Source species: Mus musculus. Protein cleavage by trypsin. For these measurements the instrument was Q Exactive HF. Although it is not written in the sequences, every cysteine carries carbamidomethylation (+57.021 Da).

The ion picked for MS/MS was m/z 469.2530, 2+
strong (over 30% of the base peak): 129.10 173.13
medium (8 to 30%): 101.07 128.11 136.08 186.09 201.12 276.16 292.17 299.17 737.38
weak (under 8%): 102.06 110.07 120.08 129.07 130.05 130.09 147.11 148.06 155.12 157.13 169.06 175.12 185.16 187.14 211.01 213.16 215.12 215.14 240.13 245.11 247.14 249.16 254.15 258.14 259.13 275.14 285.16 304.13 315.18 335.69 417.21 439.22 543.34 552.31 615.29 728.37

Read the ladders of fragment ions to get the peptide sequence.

The precursor, m/z 469.2530 with charge state 2+, has neutral mass 936.491 Da.

Beginning at water plus a proton (19.018), read the y ions from the C-terminus:
y1 148.06: +129.04 = E
y2 276.16: +128.10 = K
y3 439.22: +163.06 = Y
y4 552.31: +113.09 = L/I
y6 737.38: +185.07 = a gap that may be A + N, or G + Q (this step gives no order)
From the final y ion to the whole peptide (MH+): 200.12 = a gap that may be L/I + S, or T + V (this step gives no order)

The b ladder begins at 1.007 (a proton) and is read from the N-terminus:
b2 201.12: +200.11 = a gap that may be L/I + S, or T + V (this step gives no order)
b3 258.14: +57.02 = G

Between the cleavages of b 258.14 and y 552.31, by the precursor mass: 128.06 = Q

Result: [200.11 Da]GQLYKE, incomplete where a mass is shown. L is written for L/I.

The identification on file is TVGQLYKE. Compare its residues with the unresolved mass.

200.11 = TV (calculated 200.116)
Peptide mass: 936.492 Da (calculated).

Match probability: 0.99
Ions assigned:
m/z 148.06: y1 +E
m/z 276.16: y2 +K
m/z 439.22: y3 +Y
m/z 552.31: y4 +L
m/z 737.38: y6 +GQ
m/z 201.12: b2 +TV
m/z 258.14: b3 +G
m/z 130.05: y1-18
m/z 259.13: y2-17
m/z 240.13: b3-18
m/z 173.13: a2
m/z 186.09: internal-GQ
m/z 285.16: internal-VGQ
m/z 292.17: internal-YK
m/z 299.17: internal-GQL
m/z 101.07: Imm-Q
m/z 102.06: Imm-E
m/z 136.08: Imm-Y